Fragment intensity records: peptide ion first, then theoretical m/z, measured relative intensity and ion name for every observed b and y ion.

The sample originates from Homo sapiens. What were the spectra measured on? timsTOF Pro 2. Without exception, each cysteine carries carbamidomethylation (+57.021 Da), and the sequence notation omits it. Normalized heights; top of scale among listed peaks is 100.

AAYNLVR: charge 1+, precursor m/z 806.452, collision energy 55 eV
mz[387.271] = 78 (y3) / mz[420.188] = 100 (b4) / mz[501.314] = 77 (y4) / mz[533.272] = 62 (b5) / mz[664.378] = 59 (y5)

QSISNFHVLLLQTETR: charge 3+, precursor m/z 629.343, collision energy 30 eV
mz[276.167] = 44 (y2) / mz[506.257] = 45 (y4) / mz[570.314] = 53 (b10++) / mz[634.315] = 39 (y5) / mz[678.885] = 100 (y11++)
mz[690.885] = 70 (b12++) / mz[735.907] = 55 (y12++) / mz[747.400] = 99 (y6) / mz[779.423] = 44 (y13++) / mz[835.965] = 67 (y14++)
mz[860.484] = 46 (y7) / mz[879.481] = 67 (y15++) / mz[973.568] = 55 (y8) / mz[1072.636] = 37 (y9)

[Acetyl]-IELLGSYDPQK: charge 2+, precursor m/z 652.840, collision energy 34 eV
mz[487.251] = 100 (y4) / mz[650.314] = 62 (y5) / mz[737.346] = 49 (y6) / mz[907.452] = 52 (y8) / mz[1020.536] = 100 (y9)

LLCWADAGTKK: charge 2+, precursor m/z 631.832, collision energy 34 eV
mz[376.255] = 88 (y3) / mz[387.206] = 43 (b3) / mz[433.277] = 85 (y4) / mz[504.314] = 65 (y5) / mz[690.378] = 100 (y7)
mz[876.457] = 68 (y8) / mz[1036.488] = 45 (y9)

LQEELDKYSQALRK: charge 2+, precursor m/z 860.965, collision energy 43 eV
mz[500.235] = 11 (b4) / mz[728.346] = 57 (b6) / mz[865.489] = 100 (y7) / mz[993.584] = 98 (y8) / mz[1108.611] = 53 (y9)
mz[1221.695] = 59 (y10) / mz[1350.738] = 41 (y11) / mz[1479.780] = 50 (y12)

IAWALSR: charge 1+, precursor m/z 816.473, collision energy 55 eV
mz[371.208] = 73 (b3) / mz[375.235] = 100 (y3) / mz[442.245] = 86 (b4) / mz[446.272] = 84 (y4) / mz[555.329] = 68 (b5)
mz[632.352] = 59 (y5) / mz[703.389] = 77 (y6)

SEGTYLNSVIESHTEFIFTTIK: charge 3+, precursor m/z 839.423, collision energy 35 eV
mz[217.082] = 40 (b2) / mz[651.298] = 47 (b6) / mz[726.872] = 100 (y12++) / mz[765.341] = 37 (b7) / mz[832.948] = 95 (y14++)
mz[869.513] = 39 (y7) / mz[933.486] = 60 (y16++) / mz[990.028] = 85 (y17++) / mz[1071.560] = 47 (y18++) / mz[1099.603] = 34 (y9)
mz[1150.594] = 46 (y20++) / mz[1323.694] = 15 (y11) / mz[1565.821] = 31 (y13)

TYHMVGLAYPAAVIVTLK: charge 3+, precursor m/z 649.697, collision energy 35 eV
mz[361.245] = 38 (y3) / mz[402.177] = 72 (b3) / mz[456.300] = 46 (y9++) / mz[533.218] = 66 (b4) / mz[573.397] = 28 (y5)
mz[632.286] = 48 (b5) / mz[672.465] = 66 (y6) / mz[689.308] = 38 (b6) / mz[743.503] = 100 (y7) / mz[802.392] = 54 (b7)
mz[814.540] = 49 (y8) / mz[873.429] = 37 (b8) / mz[911.592] = 45 (y9) / mz[1036.492] = 44 (b9)

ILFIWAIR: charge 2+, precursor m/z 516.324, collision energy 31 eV
mz[374.244] = 40 (b3) / mz[545.319] = 100 (y4) / mz[658.404] = 36 (y5) / mz[744.444] = 28 (b6) / mz[805.472] = 63 (y6)
mz[918.556] = 46 (y7)

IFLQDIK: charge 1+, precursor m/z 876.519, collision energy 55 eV
mz[260.197] = 76 (y2) / mz[261.160] = 75 (b2) / mz[375.224] = 45 (y3) / mz[502.302] = 42 (b4) / mz[503.282] = 100 (y4)
mz[616.366] = 34 (y5) / mz[617.329] = 34 (b5) / mz[763.435] = 92 (y6)

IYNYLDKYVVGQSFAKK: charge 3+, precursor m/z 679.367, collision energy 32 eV
mz[277.155] = 42 (b2) / mz[391.198] = 40 (b3) / mz[586.803] = 55 (b9++) / mz[627.864] = 26 (y11++) / mz[685.377] = 56 (y12++)
mz[741.919] = 73 (y13++) / mz[765.425] = 36 (y7) / mz[782.372] = 70 (b6) / mz[823.451] = 45 (y14++) / mz[880.473] = 74 (y15++)
mz[881.446] = 56 (b15++) / mz[962.004] = 100 (y16++) / mz[1172.599] = 35 (b9) / mz[1369.747] = 30 (y12)

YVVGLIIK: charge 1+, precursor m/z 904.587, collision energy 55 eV
mz[263.139] = 25 (b2) / mz[362.207] = 39 (b3) / mz[373.281] = 49 (y3) / mz[419.229] = 45 (b4) / mz[486.365] = 56 (y4)
mz[532.313] = 45 (b5) / mz[543.386] = 14 (y5) / mz[642.455] = 100 (y6) / mz[645.397] = 57 (b6) / mz[741.523] = 7 (y7)
mz[758.481] = 36 (b7)